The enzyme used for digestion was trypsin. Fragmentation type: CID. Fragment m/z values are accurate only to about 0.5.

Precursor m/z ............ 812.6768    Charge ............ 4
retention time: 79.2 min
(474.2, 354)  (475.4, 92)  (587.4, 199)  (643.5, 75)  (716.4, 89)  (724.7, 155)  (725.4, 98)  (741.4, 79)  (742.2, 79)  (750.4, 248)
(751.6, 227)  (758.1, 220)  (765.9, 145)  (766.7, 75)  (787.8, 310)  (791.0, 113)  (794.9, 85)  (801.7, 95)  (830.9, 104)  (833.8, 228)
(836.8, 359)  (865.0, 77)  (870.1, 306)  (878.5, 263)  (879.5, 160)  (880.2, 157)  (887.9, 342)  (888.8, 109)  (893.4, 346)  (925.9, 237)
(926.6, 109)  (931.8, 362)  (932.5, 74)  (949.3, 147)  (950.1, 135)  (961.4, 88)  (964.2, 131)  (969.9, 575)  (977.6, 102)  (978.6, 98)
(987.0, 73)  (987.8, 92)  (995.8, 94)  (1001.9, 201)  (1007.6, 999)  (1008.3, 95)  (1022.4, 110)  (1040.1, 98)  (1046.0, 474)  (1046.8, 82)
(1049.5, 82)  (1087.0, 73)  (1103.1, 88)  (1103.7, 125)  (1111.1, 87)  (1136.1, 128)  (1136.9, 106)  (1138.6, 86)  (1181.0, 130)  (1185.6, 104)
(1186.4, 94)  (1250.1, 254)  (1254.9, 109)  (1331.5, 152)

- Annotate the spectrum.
  y4 (474.2), y5 +L (587.4), y6 +Y (750.4), y7 +Q (878.5), y8 +V (977.6), y17^2 (995.8), y21^2 (1181.0), y21^3 (787.8), y22^3 +F (836.8), y24^3 +AV (893.4), y25^3 +D (931.8), y26^3 +N (969.9), y27^3 +L (1007.6), y28^3 +D (1046.0), b7 (741.4), b14^2 (751.6), b20^2 (1087.0), b21^2 +V (1136.1), b22^2 +V (1185.6), b23^2 +Q (1250.1), b24^2 +Y (1331.5), b24^3 (887.9), y15-H2O^2 (865.0), b14-H2O^2 (742.2), y4 isotope (475.4), y7 isotope (879.5)

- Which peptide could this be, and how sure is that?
  * IDLNDAVFGVDVNEHLVHLAVVQYLANNR - very high

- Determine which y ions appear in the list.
  y4, y5, y6, y7, y8, y17, y21, y22, y24, y25, y26, y27 and y28.

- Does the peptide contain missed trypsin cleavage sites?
  No, none.

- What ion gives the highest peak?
  mz=1007.6; ion=y27^3; description=the last 27 residues (LNDAVFGVDVNEHLVHLAVVQYLANNR), charge 3+